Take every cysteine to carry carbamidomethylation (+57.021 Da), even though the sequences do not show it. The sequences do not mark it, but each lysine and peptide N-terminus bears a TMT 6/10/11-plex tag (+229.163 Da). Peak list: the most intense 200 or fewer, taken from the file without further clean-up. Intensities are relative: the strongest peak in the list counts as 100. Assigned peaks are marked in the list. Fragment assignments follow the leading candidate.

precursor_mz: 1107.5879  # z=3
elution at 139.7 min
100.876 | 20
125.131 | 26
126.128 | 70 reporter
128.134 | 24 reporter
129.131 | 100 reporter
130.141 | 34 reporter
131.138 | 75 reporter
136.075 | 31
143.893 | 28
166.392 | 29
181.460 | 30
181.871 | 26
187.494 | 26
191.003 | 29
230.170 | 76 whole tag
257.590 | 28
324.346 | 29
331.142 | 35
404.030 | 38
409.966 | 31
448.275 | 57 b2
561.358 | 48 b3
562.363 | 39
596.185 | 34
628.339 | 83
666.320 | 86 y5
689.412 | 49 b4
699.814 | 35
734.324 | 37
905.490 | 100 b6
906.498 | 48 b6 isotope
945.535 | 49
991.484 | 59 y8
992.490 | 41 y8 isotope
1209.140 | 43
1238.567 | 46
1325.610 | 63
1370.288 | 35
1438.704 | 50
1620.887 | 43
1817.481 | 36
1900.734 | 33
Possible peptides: {"FAIQTDPNSNDGLVTVAKPIDFETNR": "uncertain"}
Precursor neutral mass: 3319.742 Da

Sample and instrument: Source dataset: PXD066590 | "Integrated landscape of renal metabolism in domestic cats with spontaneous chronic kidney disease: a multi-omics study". Sample from Felis catus. Digestion enzyme: trypsin. Measured on Orbitrap Fusion Lumos.